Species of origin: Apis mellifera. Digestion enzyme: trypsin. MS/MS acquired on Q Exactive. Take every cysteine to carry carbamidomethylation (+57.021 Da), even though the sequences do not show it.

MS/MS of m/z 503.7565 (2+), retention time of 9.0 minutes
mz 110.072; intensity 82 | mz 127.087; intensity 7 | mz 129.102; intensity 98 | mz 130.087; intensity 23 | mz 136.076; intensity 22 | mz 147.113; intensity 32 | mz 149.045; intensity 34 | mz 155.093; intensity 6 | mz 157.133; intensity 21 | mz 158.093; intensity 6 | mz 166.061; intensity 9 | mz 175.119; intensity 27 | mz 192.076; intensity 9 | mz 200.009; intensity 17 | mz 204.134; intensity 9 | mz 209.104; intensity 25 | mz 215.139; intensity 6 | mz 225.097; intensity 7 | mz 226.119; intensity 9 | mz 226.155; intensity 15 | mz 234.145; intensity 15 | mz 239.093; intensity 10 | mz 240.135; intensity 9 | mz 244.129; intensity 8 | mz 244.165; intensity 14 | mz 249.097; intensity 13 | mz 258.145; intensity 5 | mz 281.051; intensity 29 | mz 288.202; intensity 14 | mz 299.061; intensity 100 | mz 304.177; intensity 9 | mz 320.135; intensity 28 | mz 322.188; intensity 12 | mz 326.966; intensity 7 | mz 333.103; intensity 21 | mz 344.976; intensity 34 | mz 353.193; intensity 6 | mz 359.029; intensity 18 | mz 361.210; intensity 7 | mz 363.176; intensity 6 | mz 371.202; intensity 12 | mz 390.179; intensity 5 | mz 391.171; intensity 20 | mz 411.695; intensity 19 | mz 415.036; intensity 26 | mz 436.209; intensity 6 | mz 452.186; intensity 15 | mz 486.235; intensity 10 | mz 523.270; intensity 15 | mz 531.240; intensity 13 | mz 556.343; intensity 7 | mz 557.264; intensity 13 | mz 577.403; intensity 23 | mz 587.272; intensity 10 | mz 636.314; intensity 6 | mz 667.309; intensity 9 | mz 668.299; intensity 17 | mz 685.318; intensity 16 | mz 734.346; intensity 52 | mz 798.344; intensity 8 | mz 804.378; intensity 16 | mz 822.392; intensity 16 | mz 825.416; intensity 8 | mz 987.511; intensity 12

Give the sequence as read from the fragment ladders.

The 2+ precursor ion, m/z 503.7565, has neutral mass 1005.498 Da.

Here is the y series, read from the C-terminus and starting from water plus a proton (19.018):
y1 147.113: +128.095 = K
y2 234.145: +87.032 = S
y3 371.202: +137.057 = H
y4 486.235: +115.033 = D
y5 557.264: +71.029 = A
y6 685.318: +128.054 = Q
y7 822.392: +137.074 = H
From: last y ion; to: whole peptide (MH+); difference: 184.11 = perhaps A + L/I (order unknown)

b ladder as read from the N-terminus, with a proton (1.007) as the base:
b? 322.188: +321.181 = an unresolved gap
b? 636.314: +314.126 = perhaps Q + W (order unknown)
Remaining mass between the last b ion and MH+ - H2O: 352.18 = an unresolved gap

Combined: <184.11>HQADHSK. These steps give only the mass of each gap.

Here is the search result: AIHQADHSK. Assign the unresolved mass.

AI weighs 184.121, for the gap of 184.11.
Peptide mass: 1005.499 Da (calculated).

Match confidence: high
Fragment ions: {"147.113": "y1", "234.145": "y2", "371.202": "y3", "486.235": "y4", "557.264": "y5", "685.318": "y6", "822.392": "y7", "411.695": "y7++", "322.188": "b3", "636.314": "b6", "129.102": "y1-H2O", "130.087": "y1-NH3", "353.193": "y3-H2O", "667.309": "y6-H2O", "668.299": "y6-NH3", "804.378": "y7-H2O", "304.177": "b3-H2O", "157.133": "a2", "452.186": "internal HQAD", "110.072": "immonium H"}